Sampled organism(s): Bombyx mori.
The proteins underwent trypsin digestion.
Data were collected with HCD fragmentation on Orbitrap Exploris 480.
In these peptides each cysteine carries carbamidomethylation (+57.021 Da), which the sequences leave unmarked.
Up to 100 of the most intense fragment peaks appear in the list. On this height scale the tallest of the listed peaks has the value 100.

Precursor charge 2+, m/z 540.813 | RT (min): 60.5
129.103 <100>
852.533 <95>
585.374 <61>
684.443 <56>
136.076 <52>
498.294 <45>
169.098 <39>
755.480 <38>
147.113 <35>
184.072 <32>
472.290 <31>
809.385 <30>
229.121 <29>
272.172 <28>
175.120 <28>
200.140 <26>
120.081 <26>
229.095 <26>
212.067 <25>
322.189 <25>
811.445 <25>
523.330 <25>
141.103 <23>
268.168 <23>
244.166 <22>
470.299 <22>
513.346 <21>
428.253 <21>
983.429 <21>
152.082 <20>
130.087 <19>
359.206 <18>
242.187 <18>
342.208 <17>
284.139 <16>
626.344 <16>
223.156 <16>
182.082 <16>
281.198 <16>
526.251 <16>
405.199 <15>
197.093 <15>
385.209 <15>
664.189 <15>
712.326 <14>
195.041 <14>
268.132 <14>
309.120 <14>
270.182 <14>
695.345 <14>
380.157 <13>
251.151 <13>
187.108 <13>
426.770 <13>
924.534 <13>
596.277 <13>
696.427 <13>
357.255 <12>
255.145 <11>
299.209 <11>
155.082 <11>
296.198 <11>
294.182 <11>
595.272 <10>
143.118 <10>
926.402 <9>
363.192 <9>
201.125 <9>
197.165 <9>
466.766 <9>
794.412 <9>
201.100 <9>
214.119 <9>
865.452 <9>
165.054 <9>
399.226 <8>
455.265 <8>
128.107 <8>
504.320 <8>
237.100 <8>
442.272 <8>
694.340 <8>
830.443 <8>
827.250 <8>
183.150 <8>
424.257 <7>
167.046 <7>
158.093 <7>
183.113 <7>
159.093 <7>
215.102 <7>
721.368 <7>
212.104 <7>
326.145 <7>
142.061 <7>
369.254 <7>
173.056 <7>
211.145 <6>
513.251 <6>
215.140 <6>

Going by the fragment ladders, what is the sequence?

Neutral precursor mass: 1079.611 Da, from m/z 540.813 at charge 2+.

The y ions, taken from the C-terminus, build up from water plus a proton (19.018):
y1 175.120: +156.102 = R
y2 272.172: +97.052 = P
y3 359.206: +87.034 = S
y4 472.290: +113.084 = L/I
y5 585.374: +113.084 = L/I
y6 684.443: +99.069 = V
y7 755.480: +71.037 = A
y8 852.533: +97.053 = P
From: last y ion; to: whole peptide (MH+); difference: 228.09 = a gap that may be M + P, or N + N (this step gives no order)

b ions, from the N-terminus, starting at a proton (1.007):
b2 229.095: +228.088 = a gap that may be M + P, or N + N (this step gives no order)
b3 326.145: +97.050 = P

Partial sequence: <gap 228.088>PAVLLSPR. L stands for leucine or isoleucine, which have the same mass.

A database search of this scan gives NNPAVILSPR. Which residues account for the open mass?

NN accounts for the 228.088 gap (calc. 228.086).
Its calculated mass is 1079.609 Da, and the precursor gives 1079.611.

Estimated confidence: confident, 99%
Peak identities:
y1: 175.120
y2: 272.172
y3: 359.206
y4: 472.290
y5: 585.374
y6: 684.443
y7: 755.480
y8: 852.533
y8^2+: 426.770
b2: 229.095
b3: 326.145
y1-NH3: 158.093
y2-NH3: 255.145
y4-NH3: 455.265
b2-NH3: 212.067
b3-NH3: 309.120
b4-NH3: 380.157
a2: 201.100
internal PAV: 268.168